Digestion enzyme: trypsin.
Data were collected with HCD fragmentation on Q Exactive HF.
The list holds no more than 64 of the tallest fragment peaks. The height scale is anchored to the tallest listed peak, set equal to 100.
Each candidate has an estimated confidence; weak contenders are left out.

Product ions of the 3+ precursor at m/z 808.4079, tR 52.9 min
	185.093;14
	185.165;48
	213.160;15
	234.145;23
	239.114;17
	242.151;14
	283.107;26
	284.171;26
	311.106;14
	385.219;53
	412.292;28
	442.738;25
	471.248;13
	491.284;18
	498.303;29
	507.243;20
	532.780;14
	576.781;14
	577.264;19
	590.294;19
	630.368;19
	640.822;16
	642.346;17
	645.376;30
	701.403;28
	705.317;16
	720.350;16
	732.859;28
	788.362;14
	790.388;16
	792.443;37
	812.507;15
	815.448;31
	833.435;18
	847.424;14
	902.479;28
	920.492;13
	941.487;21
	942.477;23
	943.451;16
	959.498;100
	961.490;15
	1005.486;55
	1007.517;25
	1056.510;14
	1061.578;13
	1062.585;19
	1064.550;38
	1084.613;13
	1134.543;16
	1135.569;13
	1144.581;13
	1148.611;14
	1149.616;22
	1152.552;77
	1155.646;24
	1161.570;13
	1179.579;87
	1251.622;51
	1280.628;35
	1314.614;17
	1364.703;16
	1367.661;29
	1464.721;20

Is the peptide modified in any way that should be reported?
Yes, this peptide carries deamidation on N14.

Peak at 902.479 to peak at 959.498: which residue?
The interval measures 57.019 and matches glycine (G), residue mass 57.021.

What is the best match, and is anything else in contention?
#1 KGILSMANSGPSTN[Deamidated]GSQFFITHK, firm, 99%

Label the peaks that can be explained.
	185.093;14 internal PS
	185.165;48 ?
	213.160;15 ?
	234.145;23 ?
	239.114;17 internal TH
	242.151;14 ?
	283.107;26 ?
	284.171;26 y2
	311.106;14 ?
	385.219;53 y3
	412.292;28 b4
	442.738;25 b9-H2O²⁺
	471.248;13 b10-H2O²⁺
	491.284;18 ?
	498.303;29 y4
	507.243;20 ?
	532.780;14 y9²⁺
	576.781;14 ?
	577.264;19 ?
	590.294;19 y10²⁺
	630.368;19 b6
	640.822;16 y11²⁺
	642.346;17 ?
	645.376;30 y5
	701.403;28 b7
	705.317;16 ?
	720.350;16 ?
	732.859;28 y13²⁺
	788.362;14 ?
	790.388;16 ?
	792.443;37 y6
	812.507;15 ?
	815.448;31 b8
	833.435;18 ?
	847.424;14 ?
	902.479;28 b9
	920.492;13 y7
	941.487;21 b10-H2O
	942.477;23 b10-NH3
	943.451;16 ?
	959.498;100 b10
	961.490;15 ?
	1005.486;55 ?
	1007.517;25 y8
	1056.510;14 ?
	1061.578;13 ?
	1062.585;19 ?
	1064.550;38 y9
	1084.613;13 ?
	1134.543;16 ?
	1135.569;13 ?
	1144.581;13 ?
	1148.611;14 ?
	1149.616;22 ?
	1152.552;77 ?
	1155.646;24 ?
	1161.570;13 y10-H2O
	1179.579;87 y10
	1251.622;51 ?
	1280.628;35 y11
	1314.614;17 ?
	1364.703;16 ?
	1367.661;29 y12
	1464.721;20 y13

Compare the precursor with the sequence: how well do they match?
The theoretical m/z is 808.4056, which gives an error of +2.8 ppm.

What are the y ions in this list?
y2, y3, y4, y5, y6, y7, y8, y9, y10, y11, y12 and y13.

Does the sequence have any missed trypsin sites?
The enzyme failed to cut after K1, giving a count of 1.